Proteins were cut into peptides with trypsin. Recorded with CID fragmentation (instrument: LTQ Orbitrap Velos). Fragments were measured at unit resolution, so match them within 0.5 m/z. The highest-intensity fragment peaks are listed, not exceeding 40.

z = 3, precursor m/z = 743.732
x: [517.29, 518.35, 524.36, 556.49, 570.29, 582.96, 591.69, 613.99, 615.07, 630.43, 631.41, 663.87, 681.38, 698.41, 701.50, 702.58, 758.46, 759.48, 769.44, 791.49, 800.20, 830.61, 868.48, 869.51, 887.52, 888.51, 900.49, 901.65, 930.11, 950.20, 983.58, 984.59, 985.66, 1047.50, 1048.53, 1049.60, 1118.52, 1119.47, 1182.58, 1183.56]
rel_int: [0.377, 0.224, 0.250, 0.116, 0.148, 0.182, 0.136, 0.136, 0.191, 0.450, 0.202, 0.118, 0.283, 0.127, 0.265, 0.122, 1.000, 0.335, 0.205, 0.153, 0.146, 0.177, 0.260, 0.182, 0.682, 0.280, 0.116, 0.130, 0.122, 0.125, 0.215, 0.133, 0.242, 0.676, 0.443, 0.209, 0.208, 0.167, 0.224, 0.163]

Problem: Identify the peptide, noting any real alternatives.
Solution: KLGTVAQAVDQAC[+57.0215]EGAISAVLK
Posterior probability: 0.99
Not ruled out: nothing close

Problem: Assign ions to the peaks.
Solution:
- 517.29: y5
- 524.36: y10(2+)
- 556.49: b11(2+)
- 570.29: b6
- 582.96: b12-18(2+)
- 591.69: b12(2+)
- 630.43: y6
- 631.41: y6 isotope
- 681.38: y13(2+) or b7-17
- 698.41: b7
- 701.50: y7
- 702.58: y7 isotope
- 758.46: y8
- 759.48: y8 isotope
- 769.44: b8
- 791.49: b16-18(2+)
- 830.61: y16(2+)
- 868.48: b9
- 887.52: y9
- 888.51: y9 isotope
- 900.49: b18(2+)
- 983.58: b10
- 984.59: b10 isotope
- 985.66: b20(2+) or y20-18(2+)
- 1047.50: y10
- 1048.53: y10 isotope
- 1118.52: y11
- 1119.47: y11 isotope
- 1182.58: b12
- 1183.56: b12 isotope